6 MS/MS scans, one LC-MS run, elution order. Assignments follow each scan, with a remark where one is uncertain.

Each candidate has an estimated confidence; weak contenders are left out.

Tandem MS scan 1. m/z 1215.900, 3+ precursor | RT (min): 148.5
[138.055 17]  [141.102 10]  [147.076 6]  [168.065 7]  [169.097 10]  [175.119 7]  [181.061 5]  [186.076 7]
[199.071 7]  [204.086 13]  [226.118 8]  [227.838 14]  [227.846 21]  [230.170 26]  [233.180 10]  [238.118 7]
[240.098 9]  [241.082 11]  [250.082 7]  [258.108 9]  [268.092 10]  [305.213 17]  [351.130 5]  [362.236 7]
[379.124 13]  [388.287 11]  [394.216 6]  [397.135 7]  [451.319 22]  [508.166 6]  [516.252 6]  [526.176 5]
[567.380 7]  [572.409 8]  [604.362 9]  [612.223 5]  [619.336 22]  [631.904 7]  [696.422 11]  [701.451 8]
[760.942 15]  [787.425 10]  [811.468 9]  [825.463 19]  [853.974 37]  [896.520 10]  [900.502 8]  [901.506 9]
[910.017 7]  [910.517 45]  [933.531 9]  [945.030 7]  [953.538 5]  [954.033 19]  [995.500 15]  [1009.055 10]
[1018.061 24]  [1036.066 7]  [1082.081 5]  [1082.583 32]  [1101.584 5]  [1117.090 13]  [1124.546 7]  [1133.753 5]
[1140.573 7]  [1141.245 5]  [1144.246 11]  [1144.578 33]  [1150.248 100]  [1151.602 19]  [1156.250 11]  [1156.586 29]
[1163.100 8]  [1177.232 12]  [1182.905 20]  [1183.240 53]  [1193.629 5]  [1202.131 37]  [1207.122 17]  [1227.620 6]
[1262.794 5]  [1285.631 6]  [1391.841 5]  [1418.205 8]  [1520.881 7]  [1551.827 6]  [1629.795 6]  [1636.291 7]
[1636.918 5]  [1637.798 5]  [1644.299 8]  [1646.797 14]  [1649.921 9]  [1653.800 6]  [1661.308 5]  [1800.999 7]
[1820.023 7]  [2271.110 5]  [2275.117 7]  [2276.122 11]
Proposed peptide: [+304.2071]-GIEFEDES[+79.9663]S[+79.9663]DRDARPALETQPQQEK[+304.2071] selected as M+2
ID confidence: good
Calculated mass: 3642.6737 Da; Cleavages seen: 8 of 24
Interpreted peaks:
mz,ion
451.319,y1
305.213,cleaved tag
995.500,b6
604.362,b3
933.531,y5
900.502,y13^2
1124.546,b7
1036.066,y15^2
362.236,b1

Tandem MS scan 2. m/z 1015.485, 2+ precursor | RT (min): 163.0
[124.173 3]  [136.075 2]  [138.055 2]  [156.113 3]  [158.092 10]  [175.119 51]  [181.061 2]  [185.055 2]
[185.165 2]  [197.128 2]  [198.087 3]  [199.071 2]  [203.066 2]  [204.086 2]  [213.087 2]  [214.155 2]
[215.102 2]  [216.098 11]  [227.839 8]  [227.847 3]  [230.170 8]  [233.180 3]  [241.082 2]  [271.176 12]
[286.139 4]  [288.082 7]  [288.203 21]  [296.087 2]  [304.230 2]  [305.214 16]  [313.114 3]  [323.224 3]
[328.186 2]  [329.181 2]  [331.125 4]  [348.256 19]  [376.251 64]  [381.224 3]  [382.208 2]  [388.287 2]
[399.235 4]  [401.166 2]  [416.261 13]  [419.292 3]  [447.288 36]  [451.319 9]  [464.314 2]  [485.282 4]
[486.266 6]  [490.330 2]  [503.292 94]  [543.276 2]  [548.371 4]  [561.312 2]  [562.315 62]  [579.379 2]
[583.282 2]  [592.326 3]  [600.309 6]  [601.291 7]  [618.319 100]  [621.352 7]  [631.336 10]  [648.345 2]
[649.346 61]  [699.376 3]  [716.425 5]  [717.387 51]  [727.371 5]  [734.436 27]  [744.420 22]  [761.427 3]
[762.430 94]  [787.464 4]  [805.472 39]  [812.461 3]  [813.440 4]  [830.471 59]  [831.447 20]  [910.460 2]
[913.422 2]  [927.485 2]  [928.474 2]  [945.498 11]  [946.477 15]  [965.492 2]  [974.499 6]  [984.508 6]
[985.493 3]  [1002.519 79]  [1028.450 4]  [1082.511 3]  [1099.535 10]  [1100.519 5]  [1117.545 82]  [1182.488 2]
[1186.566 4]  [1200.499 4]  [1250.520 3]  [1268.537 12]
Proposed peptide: [+304.2071]-AADSIC[+47.9847]DGDLVDSQIR
ID confidence: good
Calculated mass: 2028.9595 Da; Cleavages seen: 15 of 15
Interpreted peaks:
mz,ion
618.319,y5
762.430,b5
503.292,y4
1117.545,y10
1002.519,y9
376.251,b1
562.315,b3
649.346,b4
830.471,y7
175.119,y1
717.387,y6
447.288,b2
734.436,a5
744.420,b5-H2O
288.203,y2
348.256,a1
305.214,cleaved tag
416.261,y3
271.176,y2-NH3
1268.537,y11
945.498,y8
216.098,int. SQ
631.336,b4-H2O
1099.535,y10-H2O
158.092,y1-NH3
288.082,int. DGD
601.291,y5-NH3
621.352,a4
600.309,y5-H2O
984.508,y9-H2O
486.266,y4-NH3
1100.519,y10-NH3
813.440,y7-NH3
485.282,y4-H2O
331.125,int. DSQ
1200.499,b9
1028.450,b7
399.235,y3-NH3
286.139,int. GDL
313.114,int. DSQ-H2O
419.292,a2
812.461,y7-H2O
699.376,y6-H2O
985.493,y9-NH3
198.087,int. SQ-H2O
1250.520,y11-H2O
401.166,int. DGDL
185.055,int. DS-H2O
215.102,int. VD
203.066,int. DS
328.186,int. DLV
913.422,b6
1182.488,b9-H2O
329.181,int. SQI
928.474,y8-NH3
927.485,y8-H2O

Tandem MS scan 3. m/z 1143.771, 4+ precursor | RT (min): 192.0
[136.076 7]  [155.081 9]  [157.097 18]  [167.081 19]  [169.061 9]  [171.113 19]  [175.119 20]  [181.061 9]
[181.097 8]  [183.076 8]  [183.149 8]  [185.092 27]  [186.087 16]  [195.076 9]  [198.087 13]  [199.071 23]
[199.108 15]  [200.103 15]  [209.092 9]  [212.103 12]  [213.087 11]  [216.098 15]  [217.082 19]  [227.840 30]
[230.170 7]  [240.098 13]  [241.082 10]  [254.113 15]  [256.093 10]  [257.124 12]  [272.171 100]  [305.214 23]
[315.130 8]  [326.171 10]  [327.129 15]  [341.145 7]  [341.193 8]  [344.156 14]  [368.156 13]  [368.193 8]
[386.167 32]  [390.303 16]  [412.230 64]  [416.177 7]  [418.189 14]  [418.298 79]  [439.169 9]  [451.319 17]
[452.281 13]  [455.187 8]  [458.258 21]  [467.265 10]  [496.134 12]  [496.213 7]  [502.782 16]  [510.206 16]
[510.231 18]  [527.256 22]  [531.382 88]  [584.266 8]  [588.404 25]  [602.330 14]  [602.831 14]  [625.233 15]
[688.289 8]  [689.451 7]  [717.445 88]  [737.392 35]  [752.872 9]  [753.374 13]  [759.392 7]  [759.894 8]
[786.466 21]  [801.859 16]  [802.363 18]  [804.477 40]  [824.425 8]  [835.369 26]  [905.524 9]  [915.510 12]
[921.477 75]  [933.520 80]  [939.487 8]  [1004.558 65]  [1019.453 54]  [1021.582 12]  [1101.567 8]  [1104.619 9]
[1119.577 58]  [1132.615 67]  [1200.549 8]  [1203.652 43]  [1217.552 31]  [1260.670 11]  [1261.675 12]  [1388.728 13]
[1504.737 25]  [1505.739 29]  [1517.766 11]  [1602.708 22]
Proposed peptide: not identified

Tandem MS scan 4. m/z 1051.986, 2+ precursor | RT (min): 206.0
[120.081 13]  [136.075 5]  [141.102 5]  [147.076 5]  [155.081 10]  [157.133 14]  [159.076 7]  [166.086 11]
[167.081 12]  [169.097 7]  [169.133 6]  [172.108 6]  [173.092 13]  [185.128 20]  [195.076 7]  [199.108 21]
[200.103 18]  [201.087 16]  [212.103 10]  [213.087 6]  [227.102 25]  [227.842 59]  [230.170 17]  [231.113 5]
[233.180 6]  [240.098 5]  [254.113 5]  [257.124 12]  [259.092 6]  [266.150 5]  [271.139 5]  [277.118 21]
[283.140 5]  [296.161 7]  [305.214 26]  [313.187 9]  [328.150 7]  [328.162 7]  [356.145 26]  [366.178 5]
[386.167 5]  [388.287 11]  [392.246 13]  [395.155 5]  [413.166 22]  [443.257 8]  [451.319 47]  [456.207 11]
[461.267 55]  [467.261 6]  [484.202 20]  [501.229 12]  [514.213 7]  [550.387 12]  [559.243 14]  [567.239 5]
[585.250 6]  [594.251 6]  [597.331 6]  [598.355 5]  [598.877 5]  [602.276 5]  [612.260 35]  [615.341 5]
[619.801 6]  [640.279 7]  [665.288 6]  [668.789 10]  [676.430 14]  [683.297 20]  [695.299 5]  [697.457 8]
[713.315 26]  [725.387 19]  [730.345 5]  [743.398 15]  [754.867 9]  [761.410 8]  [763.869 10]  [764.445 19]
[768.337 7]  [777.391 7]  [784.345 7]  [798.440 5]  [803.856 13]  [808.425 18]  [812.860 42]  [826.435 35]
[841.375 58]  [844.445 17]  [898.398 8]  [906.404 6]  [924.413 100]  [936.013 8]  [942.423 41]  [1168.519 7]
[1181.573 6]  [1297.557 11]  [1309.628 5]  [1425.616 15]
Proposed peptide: [+304.2071]-SS[+79.9663]PGQTPEEGAQALAEF
ID confidence: firm
Calculated mass: 2101.9530 Da; Cleavages seen: 9 of 16; Termini: one end was not made by the enzyme
Interpreted peaks:
mz,ion
924.413,b6-H2O
841.375,b5
461.267,b2-H3PO4
942.423,b6
612.260,int. PEEGAQ
713.315,b4
356.145,int. PEE
305.214,cleaved tag
413.166,int. PEEG
277.118,y2-H2O
484.202,int. PEEGA
844.445,b6-H3PO4
743.398,b5-H3PO4
1425.616,b11
559.243,b2
120.081,imm(F)
392.246,b1
257.124,int. GAQ
456.207,int. QTPE
166.086,y1
1297.557,b9
313.187,int. QAL
1168.519,b8
328.162,int. GAQA
328.150,int. TPE
386.167,int. EGAQ
283.140,int. PGQ
615.341,b4-H3PO4
271.139,int. AQA

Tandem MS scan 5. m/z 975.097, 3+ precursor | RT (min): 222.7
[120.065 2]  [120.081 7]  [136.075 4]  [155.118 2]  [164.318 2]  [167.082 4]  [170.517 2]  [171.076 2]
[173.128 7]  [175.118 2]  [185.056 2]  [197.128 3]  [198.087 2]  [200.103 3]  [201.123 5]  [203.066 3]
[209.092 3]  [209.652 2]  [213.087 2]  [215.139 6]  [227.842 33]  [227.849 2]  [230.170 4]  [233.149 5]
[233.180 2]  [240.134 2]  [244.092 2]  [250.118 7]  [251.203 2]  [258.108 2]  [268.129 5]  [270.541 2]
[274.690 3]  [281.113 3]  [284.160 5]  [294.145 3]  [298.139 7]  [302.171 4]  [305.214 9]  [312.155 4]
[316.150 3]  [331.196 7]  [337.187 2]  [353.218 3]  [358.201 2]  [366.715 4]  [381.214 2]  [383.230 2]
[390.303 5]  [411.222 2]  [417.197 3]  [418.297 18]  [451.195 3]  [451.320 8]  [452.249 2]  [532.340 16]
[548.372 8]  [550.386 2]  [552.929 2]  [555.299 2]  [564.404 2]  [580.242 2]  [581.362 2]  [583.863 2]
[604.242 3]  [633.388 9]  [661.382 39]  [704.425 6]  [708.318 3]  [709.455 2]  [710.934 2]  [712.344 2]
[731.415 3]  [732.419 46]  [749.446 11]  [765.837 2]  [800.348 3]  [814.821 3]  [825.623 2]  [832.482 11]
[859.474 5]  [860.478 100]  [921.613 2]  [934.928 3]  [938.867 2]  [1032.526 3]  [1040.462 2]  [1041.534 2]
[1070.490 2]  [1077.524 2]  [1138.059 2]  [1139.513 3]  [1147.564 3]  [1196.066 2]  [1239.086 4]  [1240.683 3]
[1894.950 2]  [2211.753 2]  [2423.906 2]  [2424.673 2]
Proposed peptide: [+304.2071]-LNEAQPS[+79.9663]TIATSM[+15.9949]RDS[+79.9663]LIDS[+79.9663]LT
ID confidence: speculative
Competing matches: [+304.2071]-LNEAQPS[+79.9663]TIATS[+79.9663]M[+15.9949]RDSLIDS[+79.9663]LT, speculative; [+304.2071]-LNEAQPSTIATS[+79.9663]M[+15.9949]RDS[+79.9663]LIDS[+79.9663]LT, speculative; [+304.2071]-LNEAQPS[+79.9663]TIAT[+79.9663]SM[+15.9949]RDSLIDS[+79.9663]LT, speculative
Positional isomers that this scan does not fully resolve.
Interpreted peaks, taking the likeliest candidate:
mz,ion
860.478,b5
732.419,b4
661.382,b3
418.297,b1
532.340,b2
832.482,a5
305.214,cleaved tag
633.388,a3
215.139,y2-H2O
704.425,a4
390.303,a1
233.149,y2
302.171,y3-H3PO4
1139.513,b17-H2O^2
417.197,y4-H3PO4
200.103,int. AQ
1240.683,b9-H3PO4
120.065,y1
244.092,int. NE

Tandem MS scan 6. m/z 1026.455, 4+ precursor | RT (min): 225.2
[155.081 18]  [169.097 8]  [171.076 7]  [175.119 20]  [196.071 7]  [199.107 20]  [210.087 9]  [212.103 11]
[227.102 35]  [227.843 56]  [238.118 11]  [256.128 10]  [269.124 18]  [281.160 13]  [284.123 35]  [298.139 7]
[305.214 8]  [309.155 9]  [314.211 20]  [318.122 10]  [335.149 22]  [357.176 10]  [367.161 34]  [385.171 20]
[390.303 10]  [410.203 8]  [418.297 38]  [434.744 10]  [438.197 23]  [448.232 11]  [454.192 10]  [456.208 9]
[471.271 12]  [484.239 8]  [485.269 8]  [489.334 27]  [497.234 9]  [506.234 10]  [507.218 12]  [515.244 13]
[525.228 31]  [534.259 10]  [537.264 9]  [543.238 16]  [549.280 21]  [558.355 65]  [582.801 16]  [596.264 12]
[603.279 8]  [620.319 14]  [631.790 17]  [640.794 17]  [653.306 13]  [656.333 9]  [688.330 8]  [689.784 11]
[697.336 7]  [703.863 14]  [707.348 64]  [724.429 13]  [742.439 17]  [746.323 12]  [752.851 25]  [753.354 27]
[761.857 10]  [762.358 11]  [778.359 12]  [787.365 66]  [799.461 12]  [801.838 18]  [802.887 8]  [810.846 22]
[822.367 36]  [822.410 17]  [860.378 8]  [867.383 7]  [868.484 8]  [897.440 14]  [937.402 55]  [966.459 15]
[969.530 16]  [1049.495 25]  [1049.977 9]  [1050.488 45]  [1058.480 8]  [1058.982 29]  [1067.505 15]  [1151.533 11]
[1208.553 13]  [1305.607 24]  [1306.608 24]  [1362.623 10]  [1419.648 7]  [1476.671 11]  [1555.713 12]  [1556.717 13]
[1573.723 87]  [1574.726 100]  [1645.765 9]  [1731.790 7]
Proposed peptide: [+304.2071]-LAS[+79.9663]PSGS[+79.9663]TS[+79.9663]SGLEVVAPEGTSAPGGGPGTLDDSATIC[+57.0215]R
ID confidence: tentative
Competing matches: [+304.2071]-LAS[+79.9663]PSGS[+79.9663]TSS[+79.9663]GLEVVAPEGTSAPGGGPGTLDDSATIC[+57.0215]R, tentative
Positional isomers that this scan does not fully resolve.
Interpreted peaks, taking the likeliest candidate:
mz,ion
1574.726,y16 M+1
1573.723,y16
787.365,y16^2
558.355,b3-H3PO4
707.348,y6
937.402,y8
1050.488,y9
418.297,b1
227.102,int. PE
284.123,int. PEG
489.334,b2
1306.608,y12 M+1
1305.607,y12
335.149,y2
549.280,y4
385.171,int. PEGT
175.119,y1
199.107,int. PE-CO
155.081,int. PG
269.124,int. PGGG
822.410,b5-H2O
742.439,b5-H3PO4
543.238,int. PEGTSA
1067.505,b8-H3PO4
966.459,b7-H3PO4
897.440,b6
620.319,y5
653.306,y12^2
1556.717,y16-H2O M+1
1208.553,y11
596.264,y11-NH3^2
778.359,y16-H2O^2
1555.713,y16-H2O
799.461,b6-H3PO4
448.232,y3
238.118,int. SAP-H2O
212.103,int. PGG
1476.671,y15
1151.533,y10
390.303,a1
318.122,y2-NH3
357.176,int. TSAP
256.128,int. SAP
1362.623,y13
656.333,b3
1049.977,y22-NH3^2
1058.480,y22^2
305.214,cleaved tag
169.097,int. AP
484.239,int. PGTLD
298.139,int. APE
1731.790,y18
1419.648,y14

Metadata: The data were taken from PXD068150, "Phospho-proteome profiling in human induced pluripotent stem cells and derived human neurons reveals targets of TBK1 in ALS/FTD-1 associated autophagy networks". The origin of the sample is Homo sapiens. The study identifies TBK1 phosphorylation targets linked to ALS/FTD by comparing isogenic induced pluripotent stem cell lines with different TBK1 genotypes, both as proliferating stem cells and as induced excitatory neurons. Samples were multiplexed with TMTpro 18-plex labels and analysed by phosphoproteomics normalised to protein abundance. Digestion was done with trypsin. Fragmentation was carried out by HCD.